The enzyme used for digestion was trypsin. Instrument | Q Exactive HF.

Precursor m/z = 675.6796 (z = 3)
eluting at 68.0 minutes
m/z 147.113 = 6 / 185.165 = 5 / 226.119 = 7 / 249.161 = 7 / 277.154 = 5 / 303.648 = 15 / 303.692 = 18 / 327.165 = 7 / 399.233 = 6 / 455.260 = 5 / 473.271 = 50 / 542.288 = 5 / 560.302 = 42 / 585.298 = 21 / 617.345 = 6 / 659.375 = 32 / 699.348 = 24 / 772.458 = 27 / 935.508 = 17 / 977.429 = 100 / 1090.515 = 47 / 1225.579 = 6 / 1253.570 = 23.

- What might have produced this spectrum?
  RIEADNYDLYLVSPQTK (confidence 99%)

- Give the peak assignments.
  * 977.429 = b8
* 473.271 = y4
* 1090.515 = b9
* 560.302 = y5
* 659.375 = y6
* 772.458 = y7
* 699.348 = b6
* 1253.570 = b10
* 585.298 = b5
* 935.508 = y8
* 226.119 = internal PQ
* 327.165 = internal PQT
* 249.161 = internal LY-CO
* 399.233 = b3
* 147.113 = y1
* 1225.579 = a10
* 455.260 = y4-H2O
* 277.154 = internal LY
* 542.288 = y5-H2O

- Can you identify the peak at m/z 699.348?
  That's b6 at m/z 699.348, in other words the first 6 residues (RIEADN), charge 1+.

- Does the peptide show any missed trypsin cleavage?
  It contains 1, located after R1.

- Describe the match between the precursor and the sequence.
  m/z (calc) = 675.6811; error = -2.2 ppm.